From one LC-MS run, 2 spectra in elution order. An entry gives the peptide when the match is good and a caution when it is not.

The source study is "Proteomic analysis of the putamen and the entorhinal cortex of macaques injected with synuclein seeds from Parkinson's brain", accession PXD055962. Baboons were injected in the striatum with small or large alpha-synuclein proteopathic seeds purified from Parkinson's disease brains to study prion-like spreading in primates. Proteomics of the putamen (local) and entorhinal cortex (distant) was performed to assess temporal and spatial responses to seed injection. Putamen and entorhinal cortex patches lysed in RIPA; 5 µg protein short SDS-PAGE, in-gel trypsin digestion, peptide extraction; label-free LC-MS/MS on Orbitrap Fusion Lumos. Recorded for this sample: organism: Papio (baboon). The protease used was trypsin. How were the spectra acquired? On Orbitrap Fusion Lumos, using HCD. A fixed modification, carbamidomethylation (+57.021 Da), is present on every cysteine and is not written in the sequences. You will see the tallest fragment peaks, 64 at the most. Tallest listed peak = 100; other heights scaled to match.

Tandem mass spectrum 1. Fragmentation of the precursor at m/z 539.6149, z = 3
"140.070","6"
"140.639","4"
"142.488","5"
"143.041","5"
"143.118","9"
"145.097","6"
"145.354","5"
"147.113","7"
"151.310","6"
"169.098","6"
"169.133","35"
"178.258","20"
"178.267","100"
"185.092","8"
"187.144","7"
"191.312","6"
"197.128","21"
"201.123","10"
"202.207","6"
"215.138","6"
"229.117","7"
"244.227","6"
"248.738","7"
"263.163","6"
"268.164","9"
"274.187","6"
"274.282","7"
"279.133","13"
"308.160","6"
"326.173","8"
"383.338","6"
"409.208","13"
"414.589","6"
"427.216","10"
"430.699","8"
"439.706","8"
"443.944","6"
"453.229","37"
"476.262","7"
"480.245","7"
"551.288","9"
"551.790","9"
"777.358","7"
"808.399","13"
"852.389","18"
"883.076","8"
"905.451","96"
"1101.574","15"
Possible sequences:
1. ETITAPVPFEFTHK | probable
Theoretical neutral mass: 1615.8246 Da
Error: -1.1 ppm
Cleavages seen: 4 of 13
Observed mass: 1615.823 Da
Ions assigned: y7 at 905.451, y7^2+ at 453.229, y9 at 1101.574, y6 at 808.399, b4-H2O at 427.216, int APV at 268.164, y9^2+ isotope at 551.790, y9^2+ at 551.288, b3-H2O at 326.173, y1 at 147.113

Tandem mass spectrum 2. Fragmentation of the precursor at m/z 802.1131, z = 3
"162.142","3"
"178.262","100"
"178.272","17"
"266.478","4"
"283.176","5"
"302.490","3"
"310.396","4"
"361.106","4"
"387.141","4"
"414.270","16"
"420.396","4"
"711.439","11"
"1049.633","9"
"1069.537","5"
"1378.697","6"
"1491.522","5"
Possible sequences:
1. QILLGPNTGLSGGM[+15.9949]PGALPSLPGKI | uncertain
Observed mass: 2403.317 Da
Ions assigned: y4 at 414.270, y7 at 711.439, y11 at 1049.633